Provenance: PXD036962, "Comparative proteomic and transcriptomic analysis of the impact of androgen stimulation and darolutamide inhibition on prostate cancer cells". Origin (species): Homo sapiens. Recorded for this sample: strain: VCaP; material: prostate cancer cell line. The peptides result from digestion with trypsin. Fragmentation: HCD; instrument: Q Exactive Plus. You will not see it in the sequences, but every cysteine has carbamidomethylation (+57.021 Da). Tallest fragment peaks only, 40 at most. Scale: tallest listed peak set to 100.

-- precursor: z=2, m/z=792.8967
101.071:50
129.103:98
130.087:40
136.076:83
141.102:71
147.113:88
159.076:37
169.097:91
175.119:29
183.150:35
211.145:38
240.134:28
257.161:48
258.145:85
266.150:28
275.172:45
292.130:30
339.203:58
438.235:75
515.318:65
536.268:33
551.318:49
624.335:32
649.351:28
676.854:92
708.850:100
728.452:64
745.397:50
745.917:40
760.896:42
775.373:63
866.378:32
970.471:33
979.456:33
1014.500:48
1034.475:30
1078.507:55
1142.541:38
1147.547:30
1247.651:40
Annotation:
m/z 708.850: y11++
m/z 129.103: y1-H2O
m/z 676.854: y11-CH4SO++
m/z 169.097: b2
m/z 147.113: y1
m/z 258.145: y2-NH3
m/z 136.076: Imm-Y
m/z 438.235: y3
m/z 141.102: a2
m/z 339.203: internal PLQ
m/z 1078.507: y8
m/z 101.071: Imm-Q
m/z 551.318: y4
m/z 257.161: y2-H2O
m/z 1014.500: y8-CH4SO
m/z 275.172: y2
m/z 760.896: p-CH4SO++
m/z 130.087: y1-NH3
m/z 211.145: internal PL
m/z 183.150: internal PL-CO
m/z 970.471: b9-CH4SO
m/z 292.130: internal YQ
m/z 1147.547: b10
m/z 1034.475: b9
m/z 266.150: b3
What it could be:
  PAPLQHQM(ox)DIYQK (99%)
Formula: C70H109N19O21S | Calculated monoisotopic mass: 1583.7766 Da | Mass error: +1.4 ppm | Protein's organism: Homo sapiens